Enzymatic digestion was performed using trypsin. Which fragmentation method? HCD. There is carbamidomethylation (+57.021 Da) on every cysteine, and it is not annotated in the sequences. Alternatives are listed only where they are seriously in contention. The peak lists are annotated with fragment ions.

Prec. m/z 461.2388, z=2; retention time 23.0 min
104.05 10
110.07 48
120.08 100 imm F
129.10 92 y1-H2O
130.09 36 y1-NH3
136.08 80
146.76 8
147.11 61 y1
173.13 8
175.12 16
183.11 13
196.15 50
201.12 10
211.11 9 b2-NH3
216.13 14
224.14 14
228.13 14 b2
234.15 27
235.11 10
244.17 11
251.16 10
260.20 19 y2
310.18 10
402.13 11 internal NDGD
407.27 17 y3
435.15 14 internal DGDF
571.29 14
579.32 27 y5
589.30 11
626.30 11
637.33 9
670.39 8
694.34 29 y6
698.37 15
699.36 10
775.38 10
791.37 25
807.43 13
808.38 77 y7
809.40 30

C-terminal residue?
The residue is lysine (K).

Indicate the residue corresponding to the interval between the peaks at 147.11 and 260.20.
The observed gap, 113.09, agrees with the residue mass of leucine or isoleucine (L/I), 113.08.

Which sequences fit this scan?
INDGDFIK
Confidence: 99%

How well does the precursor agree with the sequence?
Compared with the calculated m/z (461.2374), the error amounts to +2.9 ppm.

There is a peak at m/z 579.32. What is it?
m/z 579.32 is labelled y5, which refers to the last 5 residues (GDFIK), charge 1+.